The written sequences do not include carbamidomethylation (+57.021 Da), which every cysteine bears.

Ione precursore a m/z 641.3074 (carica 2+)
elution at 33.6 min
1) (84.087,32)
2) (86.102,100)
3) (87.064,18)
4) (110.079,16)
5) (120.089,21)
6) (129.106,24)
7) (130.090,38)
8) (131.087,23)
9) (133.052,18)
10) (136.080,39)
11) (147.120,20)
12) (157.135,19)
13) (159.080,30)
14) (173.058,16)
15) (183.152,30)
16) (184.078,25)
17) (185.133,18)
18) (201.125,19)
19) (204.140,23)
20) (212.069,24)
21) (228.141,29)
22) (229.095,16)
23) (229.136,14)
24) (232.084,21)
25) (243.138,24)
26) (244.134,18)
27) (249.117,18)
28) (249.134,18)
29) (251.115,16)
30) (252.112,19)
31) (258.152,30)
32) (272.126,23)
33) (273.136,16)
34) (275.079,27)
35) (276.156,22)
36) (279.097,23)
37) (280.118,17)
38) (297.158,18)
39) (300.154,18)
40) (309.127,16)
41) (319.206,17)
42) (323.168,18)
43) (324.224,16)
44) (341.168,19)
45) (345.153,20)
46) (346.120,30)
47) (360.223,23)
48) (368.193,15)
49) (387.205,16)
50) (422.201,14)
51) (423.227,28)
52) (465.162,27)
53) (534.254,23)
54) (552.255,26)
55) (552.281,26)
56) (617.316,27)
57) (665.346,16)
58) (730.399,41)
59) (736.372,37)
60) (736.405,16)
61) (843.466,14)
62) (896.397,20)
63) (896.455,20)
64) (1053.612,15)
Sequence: SALNCAIEFKE (confidence 0.99)
Mods: only the fixed ones; Elemental formula: C55H88N14O19S; Calculated mass: 1280.6071 Da; Explained intensity: 17%; Bonds covered: 7 of 10; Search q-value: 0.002; Observed mass: 1280.600 Da
What each peak is: 159.080: b2 | 258.152: y2-H2O | 276.156: y2 | 368.193: b4-H2O | 423.227: y3 | 534.254: y4-H2O | 552.255: y4 | 665.346: y5 | 736.372: y6 | 896.397: y7

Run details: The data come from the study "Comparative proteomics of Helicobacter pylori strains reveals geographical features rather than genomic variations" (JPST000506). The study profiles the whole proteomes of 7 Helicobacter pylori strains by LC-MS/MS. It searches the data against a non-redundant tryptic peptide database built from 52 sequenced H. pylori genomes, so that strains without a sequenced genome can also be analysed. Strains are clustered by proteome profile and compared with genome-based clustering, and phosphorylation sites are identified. Sample conditions: organism: Helicobacter pylori. Protein cleavage by trypsin.